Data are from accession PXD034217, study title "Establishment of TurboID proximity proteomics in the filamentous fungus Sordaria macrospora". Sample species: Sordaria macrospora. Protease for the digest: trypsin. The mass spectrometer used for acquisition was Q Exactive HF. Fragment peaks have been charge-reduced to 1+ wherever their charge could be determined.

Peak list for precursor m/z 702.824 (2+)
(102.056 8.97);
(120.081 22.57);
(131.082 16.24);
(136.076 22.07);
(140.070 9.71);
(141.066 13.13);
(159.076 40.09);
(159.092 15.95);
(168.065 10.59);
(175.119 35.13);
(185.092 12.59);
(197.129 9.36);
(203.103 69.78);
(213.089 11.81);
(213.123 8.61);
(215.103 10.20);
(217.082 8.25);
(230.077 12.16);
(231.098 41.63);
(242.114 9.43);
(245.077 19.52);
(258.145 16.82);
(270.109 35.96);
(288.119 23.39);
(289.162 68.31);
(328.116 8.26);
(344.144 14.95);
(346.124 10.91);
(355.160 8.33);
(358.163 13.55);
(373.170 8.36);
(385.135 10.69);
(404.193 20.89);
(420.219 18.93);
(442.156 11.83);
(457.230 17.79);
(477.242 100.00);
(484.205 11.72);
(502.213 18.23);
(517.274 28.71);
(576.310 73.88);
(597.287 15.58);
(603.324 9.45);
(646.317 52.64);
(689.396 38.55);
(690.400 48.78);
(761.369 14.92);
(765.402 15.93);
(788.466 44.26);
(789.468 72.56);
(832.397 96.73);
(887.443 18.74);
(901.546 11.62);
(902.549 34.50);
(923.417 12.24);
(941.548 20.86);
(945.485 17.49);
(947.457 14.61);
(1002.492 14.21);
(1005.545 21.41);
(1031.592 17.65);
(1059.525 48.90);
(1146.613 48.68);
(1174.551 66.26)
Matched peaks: 175.119 = y_1+; 289.162 = y_3+; 404.193 = y_4+; 517.274 = y_5+; 646.317 = y_6+; 832.397 = y_7+; 945.485 = y_8+; 1059.525 = y_10+; 1174.551 = y_11+; 231.098 = b_2+; 346.124 = b_3+; 213.089 = b_2-H2O+; 328.116 = b_3-H2O+; 385.135 = b_4-H2O+; 442.156 = b_5-H2O+; 203.103 = a_2+; 230.077 = int DGG; 358.163 = int ELD; 102.056 = imm(E); 159.092 = imm(W)
ID: TEDGGLWELDGGR
ID confidence: 99%
Other candidates: none close
Mods: none | Monoisotopic mass: 1403.6317 Da | Matched intensity: 39% | Bonds covered: 9 of 12 | Protein: Ubiquitin carboxyl-terminal hydrolase (SMACR_00977, A0A8S8ZP99)